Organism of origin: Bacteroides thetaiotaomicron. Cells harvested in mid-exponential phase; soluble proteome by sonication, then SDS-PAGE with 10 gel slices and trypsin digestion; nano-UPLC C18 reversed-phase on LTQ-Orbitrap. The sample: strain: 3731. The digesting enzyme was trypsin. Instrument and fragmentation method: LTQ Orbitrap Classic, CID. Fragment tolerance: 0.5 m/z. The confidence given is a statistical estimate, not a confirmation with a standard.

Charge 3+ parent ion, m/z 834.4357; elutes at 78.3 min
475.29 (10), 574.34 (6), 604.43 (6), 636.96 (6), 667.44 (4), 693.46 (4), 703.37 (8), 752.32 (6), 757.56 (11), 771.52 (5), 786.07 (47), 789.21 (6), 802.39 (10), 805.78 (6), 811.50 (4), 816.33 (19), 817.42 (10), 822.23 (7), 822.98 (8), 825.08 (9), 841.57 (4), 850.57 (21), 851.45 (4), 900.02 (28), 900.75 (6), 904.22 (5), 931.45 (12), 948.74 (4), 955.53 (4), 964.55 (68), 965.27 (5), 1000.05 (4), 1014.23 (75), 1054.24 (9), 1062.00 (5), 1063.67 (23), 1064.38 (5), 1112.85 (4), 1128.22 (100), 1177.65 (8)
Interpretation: FVEVVEVEGGALSFADEHVIGVAK
Chance of being right: 0.99
Modifications: none; Monoisotopic mass: 2500.2850 Da; Mass error: +0.1 ppm; Bonds covered: 11 of 23; Observed mass: 2500.285 Da; Stretches of unproven order: G10-A11, S13-K24
Explained peaks: 1128.22 -> y22 2+; 1014.23 -> y20 2+; 964.55 -> y19 2+; 786.07 -> y16 2+; 900.02 -> y18 2+; 1063.67 -> y21 2+; 850.57 -> y17 2+; 816.33 -> b16-H2O 2+; 931.45 -> b8; 757.56 -> y15 2+; 802.39 -> b7; 475.29 -> b4; 703.37 -> b6; 1177.65 -> y23 2+; 574.34 -> b5; 636.96 -> y12 2+; 693.46 -> y13 2+; 955.53 -> y19-H2O 2+